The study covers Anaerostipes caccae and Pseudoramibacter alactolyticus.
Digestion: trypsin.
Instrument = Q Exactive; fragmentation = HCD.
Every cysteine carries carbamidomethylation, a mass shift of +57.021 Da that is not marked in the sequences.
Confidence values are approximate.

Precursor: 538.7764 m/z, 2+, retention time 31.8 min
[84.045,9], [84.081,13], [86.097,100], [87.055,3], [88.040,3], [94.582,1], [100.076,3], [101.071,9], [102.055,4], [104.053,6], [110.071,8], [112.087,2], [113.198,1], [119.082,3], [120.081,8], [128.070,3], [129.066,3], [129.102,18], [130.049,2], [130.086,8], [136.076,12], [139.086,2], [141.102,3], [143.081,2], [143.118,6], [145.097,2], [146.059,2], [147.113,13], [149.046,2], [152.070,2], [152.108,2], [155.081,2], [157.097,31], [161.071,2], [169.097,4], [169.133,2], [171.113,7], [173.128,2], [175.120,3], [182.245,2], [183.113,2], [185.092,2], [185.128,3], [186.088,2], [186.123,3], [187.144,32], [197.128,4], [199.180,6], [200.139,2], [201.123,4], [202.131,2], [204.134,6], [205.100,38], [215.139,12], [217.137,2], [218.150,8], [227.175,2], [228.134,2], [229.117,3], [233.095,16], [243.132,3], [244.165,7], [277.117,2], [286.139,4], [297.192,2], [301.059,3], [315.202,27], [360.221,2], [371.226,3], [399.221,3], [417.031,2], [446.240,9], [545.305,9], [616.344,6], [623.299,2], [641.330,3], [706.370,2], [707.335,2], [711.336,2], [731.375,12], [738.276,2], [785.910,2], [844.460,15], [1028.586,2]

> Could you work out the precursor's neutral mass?
The value is 1075.538 Da, the product of (m/z − 1.00728) and 2.

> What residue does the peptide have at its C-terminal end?
The residue is lysine (K).

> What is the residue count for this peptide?
The peptide has 10 residues.

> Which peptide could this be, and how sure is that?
{"TMLDAVMPAK": "almost certain, 99%"}

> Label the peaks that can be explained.
84.081: Imm-K-NH3, 86.097: Imm-L/I, 88.040: Imm-D, 104.053: Imm-M, 129.102: y1-H2O, 130.086: y1-NH3, 141.102: int(PA-CO), 143.118: int(AV-CO), 147.113: y1, 169.097: int(PA), 171.113: int(AV), 200.139: y2-H2O, 201.123: y2-NH3, 205.100: a2, 218.150: y2, 229.117: int(LD), 233.095: b2, 286.139: int(DAV), 297.192: y3-H2O, 315.202: y3, 399.221: int(LDAV), 446.240: y4, 616.344: y6, 731.375: y7, 844.460: y8

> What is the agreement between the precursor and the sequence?
The calculated m/z comes out at 538.7776, for an error of -2.2 ppm.

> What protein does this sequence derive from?
phosphoenolpyruvate--glycerone phosphotransferase (dhaL, E6MJW9, Pseudoramibacter alactolyticus), residues 140 to 149.

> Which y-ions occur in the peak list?
y1, y2, y3, y4, y6, y7 and y8.